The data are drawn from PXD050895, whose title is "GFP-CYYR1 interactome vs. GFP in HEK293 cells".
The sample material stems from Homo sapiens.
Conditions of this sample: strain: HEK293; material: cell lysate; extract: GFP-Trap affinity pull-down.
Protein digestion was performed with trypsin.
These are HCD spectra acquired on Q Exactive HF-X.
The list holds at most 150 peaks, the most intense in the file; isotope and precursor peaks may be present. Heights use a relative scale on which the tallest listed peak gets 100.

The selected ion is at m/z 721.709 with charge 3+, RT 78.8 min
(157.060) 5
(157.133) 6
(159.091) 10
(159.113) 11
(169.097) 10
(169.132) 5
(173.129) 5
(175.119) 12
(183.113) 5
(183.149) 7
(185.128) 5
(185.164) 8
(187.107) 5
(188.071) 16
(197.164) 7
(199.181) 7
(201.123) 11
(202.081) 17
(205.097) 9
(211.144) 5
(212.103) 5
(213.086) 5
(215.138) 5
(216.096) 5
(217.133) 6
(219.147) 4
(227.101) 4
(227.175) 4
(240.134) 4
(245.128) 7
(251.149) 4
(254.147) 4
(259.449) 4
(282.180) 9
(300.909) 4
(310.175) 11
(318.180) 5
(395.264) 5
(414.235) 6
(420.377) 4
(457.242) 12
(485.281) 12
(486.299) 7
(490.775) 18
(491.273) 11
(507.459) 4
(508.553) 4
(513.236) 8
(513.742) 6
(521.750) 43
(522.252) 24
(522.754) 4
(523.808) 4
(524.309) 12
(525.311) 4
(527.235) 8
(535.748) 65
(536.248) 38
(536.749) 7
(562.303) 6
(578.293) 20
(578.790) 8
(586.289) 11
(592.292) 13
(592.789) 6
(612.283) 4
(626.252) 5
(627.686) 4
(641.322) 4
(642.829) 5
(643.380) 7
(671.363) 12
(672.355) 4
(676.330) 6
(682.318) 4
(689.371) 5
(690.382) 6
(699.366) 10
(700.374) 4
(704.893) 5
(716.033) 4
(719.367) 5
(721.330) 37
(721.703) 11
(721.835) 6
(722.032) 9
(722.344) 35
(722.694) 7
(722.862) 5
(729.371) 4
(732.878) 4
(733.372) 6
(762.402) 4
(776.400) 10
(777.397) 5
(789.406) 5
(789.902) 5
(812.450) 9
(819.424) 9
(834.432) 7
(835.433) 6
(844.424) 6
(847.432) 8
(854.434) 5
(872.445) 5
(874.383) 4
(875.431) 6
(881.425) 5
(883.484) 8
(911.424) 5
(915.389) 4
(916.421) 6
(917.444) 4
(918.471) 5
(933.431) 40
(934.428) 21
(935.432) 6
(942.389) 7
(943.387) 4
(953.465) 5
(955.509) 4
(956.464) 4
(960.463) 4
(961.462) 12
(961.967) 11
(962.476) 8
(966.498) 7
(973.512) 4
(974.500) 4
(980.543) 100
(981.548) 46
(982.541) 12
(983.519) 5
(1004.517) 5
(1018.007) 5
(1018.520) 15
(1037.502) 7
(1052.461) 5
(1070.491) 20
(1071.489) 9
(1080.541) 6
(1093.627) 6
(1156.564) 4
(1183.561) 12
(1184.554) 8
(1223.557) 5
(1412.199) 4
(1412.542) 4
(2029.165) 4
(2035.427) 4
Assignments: 310.175 (y_2), 457.242 (y_3), 586.289 (y_4), 699.366 (y_5), 812.450 (y_6), 883.484 (y_7), 980.543 (y_8), 490.775 (y_8^2), 1093.627 (y_9), 875.431 (y_14^2), 961.462 (y_16^2), 1018.007 (y_17^2), 414.235 (b_4), 933.431 (b_8), 1070.491 (b_9), 535.748 (b_9^2), 1183.561 (b_10), 592.292 (b_10^2), 676.330 (b_12^2), 732.878 (b_13^2), 789.406 (b_14^2), 282.180 (b_3-17), 916.421 (b_8-17), 1052.461 (b_9-18), 527.235 (b_9-17^2), 918.471 (b_16-18^2), 716.033 (p-17^3), 721.703 (p^3), 157.133 (internal AL-28), 169.097 (internal PA), 183.149 (internal LP-28), 185.128 (internal AL), 199.181 (internal LL-28), 211.144 (internal LP), 227.175 (internal LL), 251.149 (internal HL), 395.264 (internal LPAL), 524.309 (internal PALLE), 491.273 (y_8^2 isotope), 525.311 (internal PALLE isotope), 536.248 (b_9^2 isotope), 536.749 (b_9^2 2nd isotope), 592.789 (b_10^2 isotope), 700.374 (y_5 isotope), 722.032 (p^3 isotope), 789.902 (b_14^2 isotope), 934.428 (b_8 isotope), 935.432 (b_8 2nd isotope), 961.967 (y_16^2 isotope), 962.476 (y_16^2 2nd isotope), 981.548 (y_8 isotope), 1071.489 (b_9 isotope), 1184.554 (b_10 isotope)
Candidate: KIGDQEFDHLPALLEFYK, probability 99%
Mods: none
Molecular formula: C102H151N23O29
Calculated mass: 2162.1048 Da
Bonds covered: 12 of 17
Protein: Crk-like protein (CRKL, P46109)
Position in protein: 72-89
Species: Homo sapiens
Precursor neutral mass: 2162.105 Da
Residues whose order the peaks leave open: G3-D4, Q5-D8, Y17-K18